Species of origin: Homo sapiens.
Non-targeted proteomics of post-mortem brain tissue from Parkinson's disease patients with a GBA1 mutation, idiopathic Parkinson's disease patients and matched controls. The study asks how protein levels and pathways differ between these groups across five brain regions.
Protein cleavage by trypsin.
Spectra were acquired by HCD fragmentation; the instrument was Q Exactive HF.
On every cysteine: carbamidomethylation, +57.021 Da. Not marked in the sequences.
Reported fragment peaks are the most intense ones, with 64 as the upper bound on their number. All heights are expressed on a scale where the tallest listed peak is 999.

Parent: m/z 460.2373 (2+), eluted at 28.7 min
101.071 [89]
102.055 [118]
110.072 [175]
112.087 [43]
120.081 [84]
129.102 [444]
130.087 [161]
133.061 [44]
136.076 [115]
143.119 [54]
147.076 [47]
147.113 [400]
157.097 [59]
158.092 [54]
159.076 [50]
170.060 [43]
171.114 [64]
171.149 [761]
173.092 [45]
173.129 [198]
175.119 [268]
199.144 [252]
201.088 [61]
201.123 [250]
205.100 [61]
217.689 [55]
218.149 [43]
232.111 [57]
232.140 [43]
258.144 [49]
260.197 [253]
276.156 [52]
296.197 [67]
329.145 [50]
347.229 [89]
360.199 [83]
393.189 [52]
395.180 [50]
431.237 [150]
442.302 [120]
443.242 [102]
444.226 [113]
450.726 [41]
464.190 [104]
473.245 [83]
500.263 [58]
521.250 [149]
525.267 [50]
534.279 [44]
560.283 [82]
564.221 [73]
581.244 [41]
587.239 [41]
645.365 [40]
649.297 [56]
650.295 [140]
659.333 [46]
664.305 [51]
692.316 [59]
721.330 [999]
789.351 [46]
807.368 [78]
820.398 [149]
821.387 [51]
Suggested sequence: VVAEQMSR
Confidence in the match: 99%
Modifications: none; Matched intensity: 40%; Bond coverage: 6 of 7; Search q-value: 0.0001; Source protein: Microtubule-actin cross-linking factor 1, isoforms 1/2/3/4/5 (MACF1, Q9UPN3); Residues whose order the peaks leave open: M6-S7
Ions assigned: immonium Q 101.071 | immonium E 102.055 | immonium R-NH3 112.087 | y1-NH3 158.092 | a2 171.149 | y1 175.119 | b2 199.144 | int AEQ 329.145 | y3 393.189 | y4 521.250 | y5 650.295 | y6 721.330 | y7 820.398